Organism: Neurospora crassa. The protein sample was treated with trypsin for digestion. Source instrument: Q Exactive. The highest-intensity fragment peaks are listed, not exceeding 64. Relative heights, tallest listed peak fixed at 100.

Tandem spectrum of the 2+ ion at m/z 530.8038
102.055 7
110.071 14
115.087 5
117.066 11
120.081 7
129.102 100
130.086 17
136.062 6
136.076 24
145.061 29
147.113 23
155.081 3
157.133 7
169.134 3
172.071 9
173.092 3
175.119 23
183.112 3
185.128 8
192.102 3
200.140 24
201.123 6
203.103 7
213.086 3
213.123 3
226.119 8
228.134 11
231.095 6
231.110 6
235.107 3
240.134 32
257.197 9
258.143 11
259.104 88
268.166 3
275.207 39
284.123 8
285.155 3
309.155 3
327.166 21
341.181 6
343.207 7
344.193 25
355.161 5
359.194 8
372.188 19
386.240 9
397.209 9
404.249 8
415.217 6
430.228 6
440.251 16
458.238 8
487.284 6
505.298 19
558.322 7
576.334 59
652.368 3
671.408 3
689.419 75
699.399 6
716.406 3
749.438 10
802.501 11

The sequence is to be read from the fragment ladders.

Precursor: m/z 530.8038; charge: 2+; neutral mass: 1059.593 Da.

Here is the y series, read from the C-terminus and starting from water plus a proton (19.018):
y1 147.113: +128.095 = K
y2 275.207: +128.094 = K
y3 404.249: +129.042 = E
y4 505.298: +101.049 = T
y5 576.334: +71.036 = A
y6 689.419: +113.085 = L/I
y7 802.501: +113.082 = L/I
The gap from the last y ion to the whole peptide (MH+) is 258.10, which corresponds to perhaps E + E

b ladder, starting at 1.007 for a proton, read from the N-terminus:
b2 145.061: +144.054 = a gap (could be G + S, in either order)
b3 259.104: +114.043 = N
b4 372.188: +113.084 = L/I

Putting the steps together: {144.054}NLLATEKK. This is not a full sequence. I and L are not distinguished.

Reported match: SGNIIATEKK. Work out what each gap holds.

144.054 Da is SG, whose residues add up to 144.053.
Whole peptide: calculated 1059.592 Da, measured 1059.593.

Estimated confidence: 0.99
Fragment assignments:
mz,ion
102.055,imm. E
117.066,a2
129.102,y1-H2O
130.086,y1-NH3
145.061,b2
147.113,y1
155.081,int(AT-H2O)
157.133,int(IA-CO)
172.071,int(GN)
173.092,int(AT)
185.128,int(IA)
200.140,int(NI-CO)
228.134,int(NI)
231.110,a3
240.134,int(EK-H2O)
257.197,y2-H2O
258.143,int(EK)
259.104,b3
275.207,y2
285.155,int(GNI)
341.181,int(TEK-H2O)
344.193,a4
355.161,b4-NH3
359.194,int(TEK)
372.188,b4
386.240,y3-H2O
404.249,y3
415.217,int(IATE)
430.228,int(ATEK)
487.284,y9++
505.298,y4
558.322,y5-H2O
576.334,y5
671.408,y6-H2O
689.419,y6
802.501,y7